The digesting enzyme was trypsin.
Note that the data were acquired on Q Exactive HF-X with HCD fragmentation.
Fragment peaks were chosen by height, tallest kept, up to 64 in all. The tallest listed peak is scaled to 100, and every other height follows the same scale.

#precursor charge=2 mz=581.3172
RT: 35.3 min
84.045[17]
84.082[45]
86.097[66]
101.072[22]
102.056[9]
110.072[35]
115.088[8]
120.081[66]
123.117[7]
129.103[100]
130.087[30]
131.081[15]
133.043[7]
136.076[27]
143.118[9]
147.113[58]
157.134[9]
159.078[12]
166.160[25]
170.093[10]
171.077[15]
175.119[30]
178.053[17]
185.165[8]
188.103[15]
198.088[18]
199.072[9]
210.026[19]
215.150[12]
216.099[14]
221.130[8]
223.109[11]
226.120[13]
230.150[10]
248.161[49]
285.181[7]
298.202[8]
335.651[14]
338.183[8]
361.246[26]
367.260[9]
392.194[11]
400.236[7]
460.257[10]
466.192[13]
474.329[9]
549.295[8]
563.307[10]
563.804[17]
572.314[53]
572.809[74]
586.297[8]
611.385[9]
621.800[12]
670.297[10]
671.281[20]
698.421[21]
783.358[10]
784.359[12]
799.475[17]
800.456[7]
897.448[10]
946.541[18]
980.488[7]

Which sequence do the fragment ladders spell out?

With a charge of 2+, the precursor at m/z 581.3172 amounts to 1160.620 Da as a neutral molecule.

y ions, from the C-terminus, starting at water plus a proton (19.018):
y1 147.113: +128.095 = K
y2 248.161: +101.048 = T
y3 361.246: +113.085 = L/I
y4 474.329: +113.083 = L/I
y5 611.385: +137.056 = H
y6 698.421: +87.036 = S
y7 799.475: +101.054 = T
y8 946.541: +147.066 = F
From: last y ion; to: whole peptide (MH+); difference: 215.09 = maybe N + T, or Q + S; order not shown

Sequence with mass gaps: [gap 215.09]FTSHLLTK. Read L as L or I.

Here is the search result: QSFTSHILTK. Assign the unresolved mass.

QS weighs 215.091, for the gap of 215.09.
The peptide's calculated mass is 1160.619 Da.

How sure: confident
Interpreted peaks: 84.05 = immonium Q-17, 84.08 = immonium K-17, 86.10 = immonium L/I, 101.07 = a1, 110.07 = immonium H, 120.08 = immonium F, 129.10 = y1-18, 130.09 = y1-17, 147.11 = y1, 188.10 = a2, 198.09 = b2-18, 199.07 = b2-17, 216.10 = b2, 230.15 = y2-18, 248.16 = y2, 335.65 = b6-18^2, 338.18 = int(SHI), 361.25 = y3, 392.19 = b7-18^2, 400.24 = y7^2, 474.33 = y4, 572.31 = prec-18^2, 572.81 = prec-17^2, 611.39 = y5, 670.30 = b6-18, 671.28 = b6-17, 698.42 = y6, 784.36 = b7-17, 799.48 = y7, 897.45 = b8-17, 946.54 = y8